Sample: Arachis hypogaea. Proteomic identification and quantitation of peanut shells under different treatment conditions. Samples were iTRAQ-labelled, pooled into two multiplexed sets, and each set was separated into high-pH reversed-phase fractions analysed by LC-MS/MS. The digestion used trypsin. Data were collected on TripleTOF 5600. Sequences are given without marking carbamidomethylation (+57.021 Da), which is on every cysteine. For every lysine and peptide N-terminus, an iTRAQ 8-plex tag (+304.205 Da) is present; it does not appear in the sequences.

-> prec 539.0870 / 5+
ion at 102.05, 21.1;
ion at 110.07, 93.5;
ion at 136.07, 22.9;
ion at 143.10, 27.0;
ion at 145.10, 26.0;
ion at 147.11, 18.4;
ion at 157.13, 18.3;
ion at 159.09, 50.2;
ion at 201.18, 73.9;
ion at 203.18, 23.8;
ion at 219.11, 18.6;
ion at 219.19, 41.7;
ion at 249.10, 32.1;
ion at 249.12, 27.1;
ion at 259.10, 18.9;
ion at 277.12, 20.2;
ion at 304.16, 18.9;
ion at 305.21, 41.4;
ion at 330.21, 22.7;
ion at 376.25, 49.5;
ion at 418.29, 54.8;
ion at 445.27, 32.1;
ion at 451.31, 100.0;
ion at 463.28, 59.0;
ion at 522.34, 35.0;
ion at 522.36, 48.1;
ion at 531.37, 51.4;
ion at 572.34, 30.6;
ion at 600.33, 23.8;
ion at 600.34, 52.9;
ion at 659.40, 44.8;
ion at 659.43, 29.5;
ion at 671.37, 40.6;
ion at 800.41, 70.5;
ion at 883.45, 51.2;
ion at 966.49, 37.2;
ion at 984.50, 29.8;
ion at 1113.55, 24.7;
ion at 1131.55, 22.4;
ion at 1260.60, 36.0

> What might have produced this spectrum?
ASHAETTEEALEFALQHAK - 0.99

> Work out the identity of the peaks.
451.31 is y1 +K, 522.36 is y2 +A, 659.40 is y3 +H, 330.21 is y3^2+, 376.25 is b1 +A, 463.28 is b2 +S, 600.34 is b3 +H, 671.37 is b4 +A, 800.41 is b5 +E, 1131.55 is b8 +TTE, 1260.60 is b9 +E, 445.27 is b2-H2O, 883.45 is b6-H2O, 984.50 is b7-H2O, 1113.55 is b8-H2O, 572.34 is a3, 219.11 is int(FA), 249.12 is int(EF-CO), 277.12 is int(EF), 102.05 is Imm-E, 110.07 is Imm-H

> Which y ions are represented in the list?
y1, y2 and y3.

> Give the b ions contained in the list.
b1, b2, b3, b4, b5, b8 and b9.

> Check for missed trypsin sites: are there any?
No site was missed.